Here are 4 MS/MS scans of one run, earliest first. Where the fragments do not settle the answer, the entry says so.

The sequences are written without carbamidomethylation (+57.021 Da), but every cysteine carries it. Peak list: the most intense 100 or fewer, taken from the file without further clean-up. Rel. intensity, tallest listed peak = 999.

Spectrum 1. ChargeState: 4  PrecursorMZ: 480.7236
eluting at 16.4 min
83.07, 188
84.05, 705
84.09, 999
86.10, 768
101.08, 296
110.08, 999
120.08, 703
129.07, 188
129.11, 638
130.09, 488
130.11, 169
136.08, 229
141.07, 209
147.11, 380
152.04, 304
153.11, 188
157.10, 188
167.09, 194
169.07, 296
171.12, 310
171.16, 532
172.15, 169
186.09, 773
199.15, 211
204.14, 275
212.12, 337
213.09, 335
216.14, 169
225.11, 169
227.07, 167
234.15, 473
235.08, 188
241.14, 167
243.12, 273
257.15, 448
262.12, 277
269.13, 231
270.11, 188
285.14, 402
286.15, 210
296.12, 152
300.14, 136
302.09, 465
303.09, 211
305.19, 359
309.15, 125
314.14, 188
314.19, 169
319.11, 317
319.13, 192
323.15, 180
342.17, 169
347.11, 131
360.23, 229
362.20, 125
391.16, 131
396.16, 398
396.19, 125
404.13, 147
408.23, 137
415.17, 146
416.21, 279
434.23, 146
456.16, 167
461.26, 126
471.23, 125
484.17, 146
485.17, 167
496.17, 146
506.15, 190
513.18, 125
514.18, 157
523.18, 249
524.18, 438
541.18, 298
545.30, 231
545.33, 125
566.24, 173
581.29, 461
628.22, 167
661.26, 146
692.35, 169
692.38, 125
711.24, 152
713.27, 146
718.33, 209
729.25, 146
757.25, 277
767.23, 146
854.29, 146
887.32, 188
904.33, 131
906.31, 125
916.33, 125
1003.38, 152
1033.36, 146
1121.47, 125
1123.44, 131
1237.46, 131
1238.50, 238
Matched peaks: 147.11: y1 +K; 347.11: y3 +SL; 581.29: y5 +YA; 216.14: b2 +QS; 692.35: b6; 129.11: y1-H2O; 101.08: a1; 86.10: immonium L/I; 136.08: immonium Y
Ranked matches: {"QSEM[+15.9949]ISSAELMDYASLK as its M+1 isotope": 0.85}
Mods: oxidation on M4
Formula: C80H131N19O31S2
Monoisotopic mass: 1917.8700 Da
Residues whose order the peaks leave open: Q1-S2, E3-S6, S7-D12, Y13-A14, S15-L16

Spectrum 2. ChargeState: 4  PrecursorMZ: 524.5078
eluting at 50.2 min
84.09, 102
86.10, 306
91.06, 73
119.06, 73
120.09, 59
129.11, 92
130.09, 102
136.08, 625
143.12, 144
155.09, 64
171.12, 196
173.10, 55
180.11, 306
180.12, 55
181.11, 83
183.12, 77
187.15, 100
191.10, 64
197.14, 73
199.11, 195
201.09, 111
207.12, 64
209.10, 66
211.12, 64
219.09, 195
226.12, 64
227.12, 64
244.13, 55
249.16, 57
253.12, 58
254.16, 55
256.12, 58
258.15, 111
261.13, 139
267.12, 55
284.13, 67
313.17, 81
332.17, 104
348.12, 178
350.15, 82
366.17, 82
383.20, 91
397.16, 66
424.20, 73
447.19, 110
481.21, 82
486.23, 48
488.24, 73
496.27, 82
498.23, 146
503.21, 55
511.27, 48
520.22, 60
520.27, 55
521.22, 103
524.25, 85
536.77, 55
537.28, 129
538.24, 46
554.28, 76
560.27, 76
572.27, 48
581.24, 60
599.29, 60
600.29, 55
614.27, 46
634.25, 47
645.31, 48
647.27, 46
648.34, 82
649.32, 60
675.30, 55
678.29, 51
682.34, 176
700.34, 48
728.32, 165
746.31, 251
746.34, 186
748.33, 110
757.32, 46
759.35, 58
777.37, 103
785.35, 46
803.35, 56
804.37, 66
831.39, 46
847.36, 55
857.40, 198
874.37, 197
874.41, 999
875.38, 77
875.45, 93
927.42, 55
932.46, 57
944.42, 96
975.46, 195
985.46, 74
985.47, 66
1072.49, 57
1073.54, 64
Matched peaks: 244.13: y2 +PK; 171.12: y3^2 +P; 748.33: y6 +YPF; 847.36: y7 +V; 1072.49: y9 +PK; 129.11: y1-H2O; 130.09: y1-NH3; 155.09: b2-NH3; 86.10: immonium L/I; 136.08: immonium Y
Ranked matches: {"NGANMDFCLPKVYPFPPK": 0.98}
Mods: only the fixed ones
Formula: C97H143N23O25S2
Monoisotopic mass: 2094.0067 Da
Residues whose order the peaks leave open: N1-L9, P10-K11, Y13-F15, P17-K18

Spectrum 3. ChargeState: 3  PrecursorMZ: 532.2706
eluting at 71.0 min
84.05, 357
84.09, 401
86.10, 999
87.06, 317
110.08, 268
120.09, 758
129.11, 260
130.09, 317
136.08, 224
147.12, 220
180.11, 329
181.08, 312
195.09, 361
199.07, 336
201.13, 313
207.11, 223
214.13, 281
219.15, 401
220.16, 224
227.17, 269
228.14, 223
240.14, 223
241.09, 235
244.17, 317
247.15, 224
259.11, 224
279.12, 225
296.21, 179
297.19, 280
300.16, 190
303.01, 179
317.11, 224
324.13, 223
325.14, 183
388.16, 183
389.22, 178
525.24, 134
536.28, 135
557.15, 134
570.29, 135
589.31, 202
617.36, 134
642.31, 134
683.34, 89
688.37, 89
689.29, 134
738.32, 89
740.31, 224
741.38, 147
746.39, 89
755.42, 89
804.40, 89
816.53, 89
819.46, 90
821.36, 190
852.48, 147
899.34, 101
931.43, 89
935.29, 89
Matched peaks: 147.12: y1 +K; 195.09: y3^2 +IE; 388.16: y6^2 +QEK; 683.34: y11^2; 740.31: y12^2 +D; 821.36: b7; 129.11: y1-H2O; 931.43: b8-H2O; 86.10: immonium L/I; 136.08: immonium Y
Ranked matches: {"DDEYKGLQEKIEK": 0.65, "YPSNSDNQVNSKLK as its M+1 isotope": 0.10}

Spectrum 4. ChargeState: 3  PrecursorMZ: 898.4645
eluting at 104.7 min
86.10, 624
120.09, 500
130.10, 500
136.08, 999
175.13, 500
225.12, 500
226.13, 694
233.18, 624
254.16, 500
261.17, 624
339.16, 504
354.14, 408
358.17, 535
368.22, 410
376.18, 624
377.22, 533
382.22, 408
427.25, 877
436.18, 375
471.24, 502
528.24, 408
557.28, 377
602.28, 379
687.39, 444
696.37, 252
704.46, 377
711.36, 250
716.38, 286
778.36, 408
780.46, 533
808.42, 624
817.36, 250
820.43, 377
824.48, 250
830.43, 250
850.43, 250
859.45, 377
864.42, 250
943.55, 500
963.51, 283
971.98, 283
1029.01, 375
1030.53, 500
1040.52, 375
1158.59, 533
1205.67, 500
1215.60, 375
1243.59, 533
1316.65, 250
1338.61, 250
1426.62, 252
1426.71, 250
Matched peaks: 175.13: y1 +R; 704.46: y5; 943.55: y15^2; 971.98: y16^2 +G; 1029.01: y17^2 +N; 427.25: b4; 376.18: b7^2 +PIN; 808.42: b8 +G; 1243.59: b12; 850.43: y6-NH3; 1040.52: b10-H2O; 86.10: immonium L/I; 136.08: immonium Y
Ranked matches: {"GNVRPINGYSQGVELELYYRPIR": 0.90}
Mods: none
Formula: C121H189N35O35
Monoisotopic mass: 2692.4085 Da
Residues whose order the peaks leave open: G1-R4, P5-I6, Y9-G12, V13-Y18, Y19-I22

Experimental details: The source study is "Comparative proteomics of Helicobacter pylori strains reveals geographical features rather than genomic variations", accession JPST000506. Sample details: organism: Helicobacter pylori. Enzyme: trypsin. Fragments were measured at unit resolution, so match them within 0.5 m/z.